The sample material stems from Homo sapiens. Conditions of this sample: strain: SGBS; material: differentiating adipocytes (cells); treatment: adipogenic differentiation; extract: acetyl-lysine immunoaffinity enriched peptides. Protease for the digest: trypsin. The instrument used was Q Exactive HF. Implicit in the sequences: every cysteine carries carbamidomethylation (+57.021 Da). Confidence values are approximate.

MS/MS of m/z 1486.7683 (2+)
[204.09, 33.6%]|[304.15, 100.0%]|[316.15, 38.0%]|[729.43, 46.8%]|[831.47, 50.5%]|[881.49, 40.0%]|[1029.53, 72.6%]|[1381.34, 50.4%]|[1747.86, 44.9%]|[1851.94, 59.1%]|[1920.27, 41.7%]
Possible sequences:
1. LGLALNFSVFYYEIQNAPEQACLLAK, about even, 60%
Measured neutral mass: 2971.522 Da
Peak assignments:
- 1029.53: y9+
- 1747.86: y15+
- 729.43: b7+